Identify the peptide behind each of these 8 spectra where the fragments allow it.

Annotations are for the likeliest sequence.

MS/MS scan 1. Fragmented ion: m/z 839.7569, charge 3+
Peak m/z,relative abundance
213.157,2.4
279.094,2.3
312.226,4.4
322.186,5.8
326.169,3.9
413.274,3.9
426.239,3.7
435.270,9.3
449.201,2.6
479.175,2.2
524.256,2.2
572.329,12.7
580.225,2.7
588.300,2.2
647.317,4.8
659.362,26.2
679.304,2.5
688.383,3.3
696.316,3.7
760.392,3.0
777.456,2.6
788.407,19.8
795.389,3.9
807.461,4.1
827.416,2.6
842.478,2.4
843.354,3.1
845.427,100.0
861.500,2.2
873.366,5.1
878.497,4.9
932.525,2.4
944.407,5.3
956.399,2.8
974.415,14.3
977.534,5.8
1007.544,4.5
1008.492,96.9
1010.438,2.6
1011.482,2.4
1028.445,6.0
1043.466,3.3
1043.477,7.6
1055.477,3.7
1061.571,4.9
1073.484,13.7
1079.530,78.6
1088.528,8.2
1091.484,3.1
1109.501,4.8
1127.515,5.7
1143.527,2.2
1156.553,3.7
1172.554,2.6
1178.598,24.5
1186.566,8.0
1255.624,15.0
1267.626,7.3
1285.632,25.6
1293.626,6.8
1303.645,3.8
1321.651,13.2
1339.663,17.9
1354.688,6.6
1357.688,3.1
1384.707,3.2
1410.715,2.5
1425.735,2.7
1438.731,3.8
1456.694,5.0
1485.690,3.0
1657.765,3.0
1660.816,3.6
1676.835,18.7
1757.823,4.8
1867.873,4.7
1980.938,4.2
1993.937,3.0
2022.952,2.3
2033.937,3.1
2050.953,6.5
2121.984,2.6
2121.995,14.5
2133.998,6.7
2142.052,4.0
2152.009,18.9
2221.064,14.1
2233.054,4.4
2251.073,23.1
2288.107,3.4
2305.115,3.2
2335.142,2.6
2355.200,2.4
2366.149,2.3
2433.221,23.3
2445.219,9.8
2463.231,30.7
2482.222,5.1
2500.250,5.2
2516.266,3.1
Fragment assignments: {"y2": 322.186, "y3": 435.270, "y4": 572.329, "y5": 659.362, "y6": 788.407, "y7": 845.427, "y8": 1008.492, "y9": 1079.530, "y10": 1178.598, "y11": 1293.626, "y11^2": 647.317, "y12": 1456.694, "y15": 1757.823, "y19": 2305.115, "b2": 213.157, "b3": 312.226, "b4": 413.274, "b7": 861.500, "b8": 932.525, "b9": 1061.571, "b11": 1339.663, "b12": 1438.731, "y7-H2O": 827.416, "y19-NH3": 2288.107, "b11-H2O": 1321.651, "int(YDVA)": 449.201, "int(AEYD)": 479.175}
Peptide: VLVTGK(hex)TAEYDVAYGESHLFR
Probability correct: 70%
Observed mass: 2516.249 Da

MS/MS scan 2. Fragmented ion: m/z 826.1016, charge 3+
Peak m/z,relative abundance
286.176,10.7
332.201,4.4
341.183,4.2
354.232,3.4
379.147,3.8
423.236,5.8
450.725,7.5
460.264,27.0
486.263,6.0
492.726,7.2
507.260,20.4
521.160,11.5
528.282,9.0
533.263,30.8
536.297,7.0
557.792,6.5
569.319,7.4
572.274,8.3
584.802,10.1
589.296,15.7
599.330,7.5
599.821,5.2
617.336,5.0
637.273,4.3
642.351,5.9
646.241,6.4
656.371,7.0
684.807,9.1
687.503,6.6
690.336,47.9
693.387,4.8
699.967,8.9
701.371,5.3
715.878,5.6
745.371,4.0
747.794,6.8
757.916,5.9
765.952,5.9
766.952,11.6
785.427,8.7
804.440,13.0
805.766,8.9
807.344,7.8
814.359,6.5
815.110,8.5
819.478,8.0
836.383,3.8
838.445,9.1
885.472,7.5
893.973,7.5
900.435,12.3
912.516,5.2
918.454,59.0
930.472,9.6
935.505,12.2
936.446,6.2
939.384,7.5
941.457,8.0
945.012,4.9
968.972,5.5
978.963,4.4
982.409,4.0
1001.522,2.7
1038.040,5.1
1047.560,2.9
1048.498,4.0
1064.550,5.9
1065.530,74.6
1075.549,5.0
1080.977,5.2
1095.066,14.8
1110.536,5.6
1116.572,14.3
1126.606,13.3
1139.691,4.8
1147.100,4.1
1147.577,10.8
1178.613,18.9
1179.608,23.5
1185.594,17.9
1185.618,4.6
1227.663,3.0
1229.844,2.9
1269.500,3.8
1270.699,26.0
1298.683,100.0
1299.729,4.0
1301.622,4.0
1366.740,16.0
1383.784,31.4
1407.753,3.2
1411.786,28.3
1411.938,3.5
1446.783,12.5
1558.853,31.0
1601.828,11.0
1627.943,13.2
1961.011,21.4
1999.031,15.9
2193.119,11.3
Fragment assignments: {"y5": 589.296, "y6": 690.336, "y8": 918.454, "y9": 1065.530, "y9^2": 533.263, "y10": 1178.613, "y17^2": 930.472, "b3": 286.176, "b6": 617.336, "b8": 785.427, "b12": 1185.594, "b13": 1298.683, "b14": 1411.786, "b15": 1558.853, "b17^2": 893.973, "b21^2": 1095.066, "y5-NH3": 572.274, "y8-H2O": 900.435, "y8-H2O^2": 450.725, "y9-NH3": 1048.498, "b6-H2O": 599.330, "b12-NH3^2": 584.802, "b17-NH3^2": 885.472, "b18-H2O^2": 935.505, "b19-H2O": 1999.031, "y10 M+1": 1179.608}
Peptide: AITPPHPASQANIIFDITEGN(deam)LR
Probability correct: 85%
PTMs: deamidation on N21
Precursor mass error: +2.9 ppm
Bond coverage: 10 of 22
From protein: Fibulin-1 (FBLN1, P23142)
Protein's organism: Homo sapiens
Observed mass: 2475.283 Da

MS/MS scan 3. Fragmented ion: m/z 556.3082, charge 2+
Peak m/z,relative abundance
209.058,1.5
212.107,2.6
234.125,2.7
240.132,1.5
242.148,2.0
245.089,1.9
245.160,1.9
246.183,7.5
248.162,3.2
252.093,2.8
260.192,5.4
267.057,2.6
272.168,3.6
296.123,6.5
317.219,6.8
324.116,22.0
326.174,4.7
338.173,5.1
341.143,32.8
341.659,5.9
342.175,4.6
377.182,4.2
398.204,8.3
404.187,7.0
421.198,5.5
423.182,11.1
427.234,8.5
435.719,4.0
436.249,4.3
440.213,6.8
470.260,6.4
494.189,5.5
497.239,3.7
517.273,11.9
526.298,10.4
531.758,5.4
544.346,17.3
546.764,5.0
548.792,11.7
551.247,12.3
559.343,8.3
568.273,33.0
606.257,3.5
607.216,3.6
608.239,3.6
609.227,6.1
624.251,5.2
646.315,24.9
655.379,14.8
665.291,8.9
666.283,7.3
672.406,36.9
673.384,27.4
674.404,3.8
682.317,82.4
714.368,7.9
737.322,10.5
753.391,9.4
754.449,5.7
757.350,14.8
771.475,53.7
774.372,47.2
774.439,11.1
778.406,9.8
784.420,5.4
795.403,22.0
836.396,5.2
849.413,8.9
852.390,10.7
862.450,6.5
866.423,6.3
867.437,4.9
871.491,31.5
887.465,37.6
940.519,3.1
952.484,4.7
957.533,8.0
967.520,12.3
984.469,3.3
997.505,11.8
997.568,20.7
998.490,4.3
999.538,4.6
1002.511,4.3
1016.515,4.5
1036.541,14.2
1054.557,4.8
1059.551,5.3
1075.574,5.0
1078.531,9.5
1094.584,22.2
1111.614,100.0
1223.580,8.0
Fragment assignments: no assignments
Peptide: no peptide assigned
Observed mass: 1110.602 Da

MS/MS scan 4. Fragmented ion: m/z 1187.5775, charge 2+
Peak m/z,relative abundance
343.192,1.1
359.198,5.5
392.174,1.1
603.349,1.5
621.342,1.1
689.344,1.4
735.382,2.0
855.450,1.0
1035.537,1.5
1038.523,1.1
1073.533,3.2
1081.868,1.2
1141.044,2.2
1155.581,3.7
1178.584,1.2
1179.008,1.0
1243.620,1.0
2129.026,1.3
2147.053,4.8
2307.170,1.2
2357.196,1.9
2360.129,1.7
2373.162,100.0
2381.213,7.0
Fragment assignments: {"y5": 621.342, "y6": 735.382, "y20^2": 1073.533, "b10": 1038.523, "y20-NH3": 2129.026, "precursor-H2O^2": 1178.584}
Peptide: VEPVDVVDNADGTQTVNYVPSR
Probability correct: 60%
Observed mass: 2373.140 Da

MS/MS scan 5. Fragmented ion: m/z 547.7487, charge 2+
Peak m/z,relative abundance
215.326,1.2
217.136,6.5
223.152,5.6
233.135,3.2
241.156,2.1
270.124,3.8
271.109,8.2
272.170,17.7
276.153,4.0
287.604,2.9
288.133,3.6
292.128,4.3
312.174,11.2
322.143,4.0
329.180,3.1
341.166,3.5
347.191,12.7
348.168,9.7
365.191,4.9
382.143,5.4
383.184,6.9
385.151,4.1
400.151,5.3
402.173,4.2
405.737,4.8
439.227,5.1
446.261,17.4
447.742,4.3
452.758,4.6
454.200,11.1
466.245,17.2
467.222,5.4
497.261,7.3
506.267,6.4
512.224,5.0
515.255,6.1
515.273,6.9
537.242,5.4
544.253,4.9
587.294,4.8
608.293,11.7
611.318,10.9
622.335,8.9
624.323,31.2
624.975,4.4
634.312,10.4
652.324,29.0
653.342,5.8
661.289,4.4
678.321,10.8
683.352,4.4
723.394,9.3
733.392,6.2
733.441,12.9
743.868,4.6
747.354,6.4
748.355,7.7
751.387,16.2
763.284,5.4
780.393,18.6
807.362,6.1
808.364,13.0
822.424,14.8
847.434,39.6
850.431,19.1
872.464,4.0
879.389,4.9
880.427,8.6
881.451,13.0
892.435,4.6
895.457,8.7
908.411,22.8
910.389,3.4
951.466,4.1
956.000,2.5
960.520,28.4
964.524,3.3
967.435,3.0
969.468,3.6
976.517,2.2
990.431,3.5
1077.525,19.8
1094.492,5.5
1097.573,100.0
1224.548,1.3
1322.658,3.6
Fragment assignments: {"y2": 272.170, "y4": 515.255, "y5": 678.321, "y6": 807.362, "y7": 908.411, "b2": 288.133, "y5-NH3": 661.289, "b2-H2O": 270.124, "precursor": 1094.492}
Peptide: WTEYQDPR
Probability correct: 85%
PTMs: none
Precursor mass error: -0.0 ppm
Bond coverage: 5 of 7
From protein: Lactadherin (MFGE8, Q08431)
Protein's organism: Homo sapiens
Observed mass: 1093.483 Da

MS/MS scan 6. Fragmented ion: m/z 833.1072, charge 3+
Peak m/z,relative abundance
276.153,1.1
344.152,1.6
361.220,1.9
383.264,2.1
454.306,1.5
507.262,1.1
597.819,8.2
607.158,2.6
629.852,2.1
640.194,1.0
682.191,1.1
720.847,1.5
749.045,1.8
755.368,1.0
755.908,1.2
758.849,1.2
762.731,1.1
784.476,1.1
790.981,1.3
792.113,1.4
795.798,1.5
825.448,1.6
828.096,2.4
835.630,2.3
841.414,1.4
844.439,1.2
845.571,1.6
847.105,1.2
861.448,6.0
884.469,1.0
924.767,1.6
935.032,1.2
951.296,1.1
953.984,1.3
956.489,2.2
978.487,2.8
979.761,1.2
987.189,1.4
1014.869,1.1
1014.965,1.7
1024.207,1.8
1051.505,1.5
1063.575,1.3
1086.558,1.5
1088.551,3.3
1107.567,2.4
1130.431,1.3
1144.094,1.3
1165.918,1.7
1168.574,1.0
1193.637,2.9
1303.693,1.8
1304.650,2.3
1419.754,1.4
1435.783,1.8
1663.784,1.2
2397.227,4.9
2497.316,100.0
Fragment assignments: {"y3": 361.220, "y7": 861.448, "y10^2": 597.819, "y14^2": 825.448, "y16^2": 953.984, "y19^2": 1086.558, "b4": 383.264, "b5": 454.306, "b12": 1303.693, "precursor": 2497.316}
Peptide: VILGAHQEVNLEPHVQ(deam)EIEVSR
Probability correct: 65%
Alternative assignments: VILGAHQEVN(deam)LEPHVQEIEVSR [5%]
Observed mass: 2496.300 Da

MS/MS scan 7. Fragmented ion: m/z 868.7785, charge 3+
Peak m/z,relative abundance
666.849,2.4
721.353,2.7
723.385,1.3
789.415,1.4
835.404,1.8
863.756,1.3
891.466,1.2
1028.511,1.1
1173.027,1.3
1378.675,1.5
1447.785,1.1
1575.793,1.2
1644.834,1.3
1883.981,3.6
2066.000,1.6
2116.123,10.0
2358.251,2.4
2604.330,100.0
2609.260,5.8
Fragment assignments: {"y6": 721.353, "y8": 891.466, "y9": 1028.511, "y18": 2116.123, "y20": 2358.251, "b11^2": 666.849, "b12^2": 723.385, "b16": 1883.981, "precursor": 2604.330}
Peptide: MN(deam)NKPLFLHHVIMHGIPNFESK
Probability correct: 45%
Alternative assignments: MNN(deam)KPLFLHHVIMHGIPNFESK [40%]
From protein: Tensin-1 (TNS1, Q9HBL0)
Protein's organism: Homo sapiens
Observed mass: 2603.314 Da

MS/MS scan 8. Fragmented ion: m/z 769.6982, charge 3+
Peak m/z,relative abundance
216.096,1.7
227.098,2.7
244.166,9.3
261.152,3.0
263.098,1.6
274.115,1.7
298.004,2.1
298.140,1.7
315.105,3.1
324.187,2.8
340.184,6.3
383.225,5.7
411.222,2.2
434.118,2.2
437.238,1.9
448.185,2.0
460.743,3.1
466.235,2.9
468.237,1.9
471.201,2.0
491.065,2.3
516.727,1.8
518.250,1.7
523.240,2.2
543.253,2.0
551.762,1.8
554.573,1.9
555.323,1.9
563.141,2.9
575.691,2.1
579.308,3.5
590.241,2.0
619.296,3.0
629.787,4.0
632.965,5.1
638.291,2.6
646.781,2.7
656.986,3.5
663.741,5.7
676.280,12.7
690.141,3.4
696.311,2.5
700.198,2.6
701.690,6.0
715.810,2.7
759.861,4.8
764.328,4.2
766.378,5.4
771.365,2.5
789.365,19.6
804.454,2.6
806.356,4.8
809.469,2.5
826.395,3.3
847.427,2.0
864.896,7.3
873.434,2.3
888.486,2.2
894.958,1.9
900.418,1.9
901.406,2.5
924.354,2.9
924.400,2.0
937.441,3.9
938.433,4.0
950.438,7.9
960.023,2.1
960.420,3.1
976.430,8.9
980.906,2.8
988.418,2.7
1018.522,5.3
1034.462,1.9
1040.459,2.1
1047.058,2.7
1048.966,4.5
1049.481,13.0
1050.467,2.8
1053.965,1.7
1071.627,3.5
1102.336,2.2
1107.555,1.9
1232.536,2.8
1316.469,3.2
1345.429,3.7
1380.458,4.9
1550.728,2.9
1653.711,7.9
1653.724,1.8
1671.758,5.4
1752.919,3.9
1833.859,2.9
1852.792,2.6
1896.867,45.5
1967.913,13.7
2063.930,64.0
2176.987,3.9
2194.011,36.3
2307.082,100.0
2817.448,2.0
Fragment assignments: {"y2": 244.166, "y6": 676.280, "y7": 789.365, "y15": 1671.758, "y16^2": 864.896, "y17^2": 900.418, "y18": 1896.867, "y19": 1967.913, "y20^2": 1048.966, "y21": 2194.011, "b3": 340.184, "b4": 411.222, "b6": 579.308, "b18": 1833.859, "b20": 2063.930, "y7-H2O": 771.365, "y15-H2O": 1653.724, "y20-NH3^2": 1040.459, "y21-NH3": 2176.987, "precursor": 2307.082, "int(PEA)": 298.140}
Peptide: IPEAPAGPPSDFGLFLSDDDPK + a sodium ion in place of a proton (+21.982 Da) (site open)
Probability correct: 90%
From protein: Talin-1 (TLN1, Q9Y490)
Protein's organism: Homo sapiens
Observed mass: 2306.073 Da

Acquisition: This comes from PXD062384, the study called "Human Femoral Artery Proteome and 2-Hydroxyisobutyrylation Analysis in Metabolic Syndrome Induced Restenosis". Species sampled: Homo sapiens. Digestion protease: trypsin. The mass spectrometer used for acquisition was timsTOF Pro. Multiply charged fragments may be listed at their singly charged m/z, since the data were charge-deconvoluted.